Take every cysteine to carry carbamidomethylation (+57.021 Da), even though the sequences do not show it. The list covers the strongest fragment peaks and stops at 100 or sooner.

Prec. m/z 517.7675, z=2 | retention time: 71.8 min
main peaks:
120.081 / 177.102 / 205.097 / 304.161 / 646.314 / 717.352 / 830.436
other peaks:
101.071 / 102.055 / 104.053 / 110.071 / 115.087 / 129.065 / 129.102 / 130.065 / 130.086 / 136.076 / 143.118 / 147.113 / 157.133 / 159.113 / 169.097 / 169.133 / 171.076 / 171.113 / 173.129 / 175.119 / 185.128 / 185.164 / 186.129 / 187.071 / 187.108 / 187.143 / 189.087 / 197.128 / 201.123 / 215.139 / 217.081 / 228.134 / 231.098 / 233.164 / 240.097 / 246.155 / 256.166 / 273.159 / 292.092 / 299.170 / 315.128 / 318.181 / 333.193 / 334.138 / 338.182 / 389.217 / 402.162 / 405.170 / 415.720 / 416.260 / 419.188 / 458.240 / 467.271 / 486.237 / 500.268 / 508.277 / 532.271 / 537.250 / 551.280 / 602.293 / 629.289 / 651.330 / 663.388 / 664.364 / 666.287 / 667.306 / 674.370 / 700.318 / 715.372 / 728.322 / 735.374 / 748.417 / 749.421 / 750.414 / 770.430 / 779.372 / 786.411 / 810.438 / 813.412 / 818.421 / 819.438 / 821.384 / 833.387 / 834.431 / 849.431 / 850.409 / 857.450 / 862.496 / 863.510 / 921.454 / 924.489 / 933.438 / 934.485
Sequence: GFIANLDER
How sure: very high
Modified residues: none
Chemical formula: C45H71N13O15
Calculated mass: 1033.5193 Da
Precursor mass error: +1.1 ppm
Share of listed intensity explained: 57%
Bond coverage: 7 of 8
Observed mass: 1033.520 Da
Assignments: 102.055: E immonium, 120.081: F immonium, 175.119: y1, 177.102: a2, 205.097: b2, 228.134: NL internal, 299.170: IAN internal, 304.161: y2, 318.181: b3, 389.217: b4, 402.162: y3-NH3, 415.720: y7++, 419.188: y3, 486.237: b5-NH3, 532.271: y4, 629.289: y5-NH3, 646.314: y5, 717.352: y6, 813.412: y7-NH3, 830.436: y7
Likely interfering peptide: LAAIEGM[Oxidation]WK [z=2] - 147.113: y1, 185.128: b2, 256.166: b3, 333.193: y2, 537.250: y4, 666.287: y5, 779.372: y6, 850.409: y7, 921.454: y8

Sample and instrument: The proteins had been digested by trypsin. How were the spectra acquired? On Orbitrap Exploris 480, using HCD.